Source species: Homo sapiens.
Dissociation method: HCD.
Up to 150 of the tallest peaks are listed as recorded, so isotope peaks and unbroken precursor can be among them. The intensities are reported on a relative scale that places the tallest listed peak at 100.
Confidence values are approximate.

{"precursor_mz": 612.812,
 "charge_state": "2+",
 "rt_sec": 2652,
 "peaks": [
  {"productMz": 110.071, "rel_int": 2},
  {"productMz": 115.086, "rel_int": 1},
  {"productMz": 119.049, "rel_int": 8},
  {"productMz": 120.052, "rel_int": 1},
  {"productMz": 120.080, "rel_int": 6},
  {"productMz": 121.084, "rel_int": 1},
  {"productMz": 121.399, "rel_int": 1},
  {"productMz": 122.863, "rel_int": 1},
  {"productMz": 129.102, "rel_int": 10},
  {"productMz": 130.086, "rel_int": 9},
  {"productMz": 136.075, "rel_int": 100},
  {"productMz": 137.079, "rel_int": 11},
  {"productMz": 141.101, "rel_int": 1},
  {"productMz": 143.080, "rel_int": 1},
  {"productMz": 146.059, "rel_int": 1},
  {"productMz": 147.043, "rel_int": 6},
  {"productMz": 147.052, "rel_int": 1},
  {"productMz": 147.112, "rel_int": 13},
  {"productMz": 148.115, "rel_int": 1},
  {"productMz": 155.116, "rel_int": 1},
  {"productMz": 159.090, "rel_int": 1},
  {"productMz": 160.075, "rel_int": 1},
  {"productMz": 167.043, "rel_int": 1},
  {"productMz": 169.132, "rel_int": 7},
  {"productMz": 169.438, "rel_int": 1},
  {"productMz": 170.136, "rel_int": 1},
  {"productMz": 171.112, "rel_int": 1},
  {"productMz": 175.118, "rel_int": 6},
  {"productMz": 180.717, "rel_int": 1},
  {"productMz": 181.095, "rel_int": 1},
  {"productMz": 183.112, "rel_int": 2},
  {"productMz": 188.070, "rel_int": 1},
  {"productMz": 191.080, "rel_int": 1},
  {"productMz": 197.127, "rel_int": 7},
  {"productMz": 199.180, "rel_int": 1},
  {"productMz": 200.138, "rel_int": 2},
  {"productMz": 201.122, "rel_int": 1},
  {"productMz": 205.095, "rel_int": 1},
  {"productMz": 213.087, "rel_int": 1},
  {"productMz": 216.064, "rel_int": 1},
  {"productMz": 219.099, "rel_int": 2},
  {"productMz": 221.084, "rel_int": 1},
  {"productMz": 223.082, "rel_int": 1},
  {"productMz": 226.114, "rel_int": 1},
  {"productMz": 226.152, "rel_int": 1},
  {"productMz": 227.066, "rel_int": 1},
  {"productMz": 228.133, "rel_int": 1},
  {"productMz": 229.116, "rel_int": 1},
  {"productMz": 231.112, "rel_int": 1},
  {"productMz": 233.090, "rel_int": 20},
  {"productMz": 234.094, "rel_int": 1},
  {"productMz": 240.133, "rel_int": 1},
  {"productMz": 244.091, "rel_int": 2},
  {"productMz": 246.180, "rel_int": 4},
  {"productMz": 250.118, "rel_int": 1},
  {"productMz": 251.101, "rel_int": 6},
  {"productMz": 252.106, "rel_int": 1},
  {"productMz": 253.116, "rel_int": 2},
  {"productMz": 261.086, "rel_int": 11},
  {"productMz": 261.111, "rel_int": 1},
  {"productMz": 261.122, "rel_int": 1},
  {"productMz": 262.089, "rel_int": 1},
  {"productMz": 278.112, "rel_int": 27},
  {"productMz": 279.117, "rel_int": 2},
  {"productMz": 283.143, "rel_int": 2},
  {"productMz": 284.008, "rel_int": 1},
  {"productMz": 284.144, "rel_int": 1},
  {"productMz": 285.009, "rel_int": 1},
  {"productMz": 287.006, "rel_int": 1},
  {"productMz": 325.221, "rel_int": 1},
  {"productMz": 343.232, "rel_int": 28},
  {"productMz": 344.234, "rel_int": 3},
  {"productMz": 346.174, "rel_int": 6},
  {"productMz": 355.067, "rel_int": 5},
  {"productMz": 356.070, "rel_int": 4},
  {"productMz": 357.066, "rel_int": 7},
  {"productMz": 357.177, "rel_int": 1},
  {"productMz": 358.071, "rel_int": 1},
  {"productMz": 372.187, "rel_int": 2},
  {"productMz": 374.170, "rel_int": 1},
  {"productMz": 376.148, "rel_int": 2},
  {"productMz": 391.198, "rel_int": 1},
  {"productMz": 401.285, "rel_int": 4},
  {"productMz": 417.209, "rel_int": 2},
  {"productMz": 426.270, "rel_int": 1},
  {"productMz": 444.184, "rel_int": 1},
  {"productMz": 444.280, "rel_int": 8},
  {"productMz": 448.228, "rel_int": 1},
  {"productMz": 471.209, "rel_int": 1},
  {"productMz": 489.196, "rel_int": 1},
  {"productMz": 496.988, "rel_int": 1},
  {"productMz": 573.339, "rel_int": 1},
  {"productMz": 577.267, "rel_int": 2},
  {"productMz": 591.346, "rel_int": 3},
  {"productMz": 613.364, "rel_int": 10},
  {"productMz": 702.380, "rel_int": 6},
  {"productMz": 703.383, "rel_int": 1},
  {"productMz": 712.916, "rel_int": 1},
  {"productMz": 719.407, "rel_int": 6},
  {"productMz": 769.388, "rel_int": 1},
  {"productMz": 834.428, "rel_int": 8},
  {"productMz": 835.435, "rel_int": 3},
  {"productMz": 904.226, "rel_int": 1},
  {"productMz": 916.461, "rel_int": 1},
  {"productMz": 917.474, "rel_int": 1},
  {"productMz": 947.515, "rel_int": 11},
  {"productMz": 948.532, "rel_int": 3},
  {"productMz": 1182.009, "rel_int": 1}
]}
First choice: YNLDQFTPVK, probability 99%
Elemental formula: C57H85N13O17
Backbone bonds with an ion: 8 of 9
Protein match: F-actin-capping protein subunit alpha-2 (CAPZA2, P47755)
Residues: 57-66
Peaks accounted for:
imm Y 136.075
y3 343.232
b2 278.112
y1 147.112
imm Y iso1 137.079
y8 947.515
b2-NH3 261.086
y1-H2O 129.102
y1-NH3 130.086
y4 444.280
y7 834.428
internal-PV-CO 169.132
internal-PV 197.127
imm F 120.080
internal-FTP 346.174
y6 719.407
y6-NH3 702.380
y2 246.180
y3 iso1 344.234
y5 591.346
y7 iso1 835.435
internal-DQ 244.091
b2 iso1 279.117
internal-NL-CO 200.138
internal-NL 228.133
b4-NH3 489.196
y5-H2O 573.339
a2 250.118
y6-NH3 iso1 703.383
internal-LD-CO 201.122
imm F iso1 121.084
internal-LD 229.116
y3-H2O 325.221
b3-NH3 374.170
internal-LDQ 357.177
b3 391.198
y4-H2O 426.270
y1 iso1 148.115
b2-NH3 iso1 262.089
internal-PV-CO iso1 170.136